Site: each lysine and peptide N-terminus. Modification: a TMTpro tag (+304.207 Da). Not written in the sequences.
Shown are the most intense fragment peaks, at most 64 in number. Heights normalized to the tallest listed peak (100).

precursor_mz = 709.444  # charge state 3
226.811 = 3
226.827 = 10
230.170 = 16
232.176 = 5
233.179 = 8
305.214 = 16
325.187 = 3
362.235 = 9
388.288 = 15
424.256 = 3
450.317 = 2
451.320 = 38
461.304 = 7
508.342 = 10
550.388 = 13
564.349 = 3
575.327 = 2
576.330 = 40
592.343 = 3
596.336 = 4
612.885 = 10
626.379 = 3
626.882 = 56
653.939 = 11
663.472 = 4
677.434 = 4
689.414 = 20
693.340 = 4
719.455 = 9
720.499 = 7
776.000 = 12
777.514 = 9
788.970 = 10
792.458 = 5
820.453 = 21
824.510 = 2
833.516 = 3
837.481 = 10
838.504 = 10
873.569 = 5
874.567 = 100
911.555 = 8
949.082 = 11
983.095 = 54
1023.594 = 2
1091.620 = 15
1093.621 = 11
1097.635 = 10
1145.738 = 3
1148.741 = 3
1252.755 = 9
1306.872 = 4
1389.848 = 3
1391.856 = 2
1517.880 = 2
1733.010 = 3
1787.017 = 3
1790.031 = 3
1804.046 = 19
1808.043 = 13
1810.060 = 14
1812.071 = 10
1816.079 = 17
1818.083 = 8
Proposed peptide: GVDIMKPGGLVK
Assignment confidence: very strong
Modifications: only the fixed ones
Elemental formula: C78[13C]21H171N17[15N]6O24S
Calculated monoisotopic mass: 2125.3115 Da
Explained intensity: 57%
Neutral mass: 2125.310 Da
Residues whose order the peaks leave open: none
Fragment ions:
y1	451.320
y2	550.388
y3	663.472
y4	720.499
y5	777.514
y6	874.567
y7	1306.872
y7^2+	653.939
y8^2+	719.455
y9^2+	776.000
y10^2+	833.516
b1	362.235
b2	461.304
b3	576.330
b4	689.414
b5	820.453
b6	1252.755
b6^2+	626.882
b10^2+	788.970
b11^2+	838.504
y10-18^2+	824.510
a5	792.458
PGGL internal	325.187
PGGLV internal	424.256
MK internal	564.349
IMK internal	677.434
tag ion	305.214

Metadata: The enzyme used for digestion was trypsin. What were the spectra measured on? Orbitrap Fusion Lumos.